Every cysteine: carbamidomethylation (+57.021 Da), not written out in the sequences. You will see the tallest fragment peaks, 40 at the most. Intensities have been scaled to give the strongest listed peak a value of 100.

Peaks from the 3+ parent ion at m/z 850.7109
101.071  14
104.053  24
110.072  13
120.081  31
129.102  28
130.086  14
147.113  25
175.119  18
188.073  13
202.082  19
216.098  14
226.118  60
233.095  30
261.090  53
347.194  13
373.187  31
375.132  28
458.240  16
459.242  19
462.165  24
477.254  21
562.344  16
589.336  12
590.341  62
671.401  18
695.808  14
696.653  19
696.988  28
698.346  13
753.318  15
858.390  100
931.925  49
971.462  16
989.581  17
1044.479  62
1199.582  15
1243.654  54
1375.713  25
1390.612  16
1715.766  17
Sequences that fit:
  MENSPQFPIDGCTTHMENLAEK with an M+1 precursor (90%)
PTMs: only the fixed ones
Formula: C106H165N29O38S3
Calculated mass: 2548.1032 Da
Share of listed intensity explained: 66%
Bond coverage: 10 of 21
Species: Homo sapiens
Measured neutral mass: 2549.111 Da (M+1 peak)
Assignments:
mz,ion
147.11,y1
347.19,y3
971.46,y8
1390.61,y12
695.81,y12^2+
753.32,y13^2+
1715.77,y15
858.39,y15^2+
931.93,y16^2+
261.09,b2
375.13,b3
462.17,b4
1044.48,b9
129.10,y1-18
130.09,y1-17
233.10,a2
202.08,internal NS
226.12,internal PQ
373.19,internal PQF
698.35,internal PQFPID
101.07,imm. Q
104.05,imm. M
110.07,imm. H
120.08,imm. F

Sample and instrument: Biological source: Homo sapiens. Recorded for this sample: material: cell line; strain: SNU119. Digestion protease: trypsin. The peptide ions were fragmented by HCD.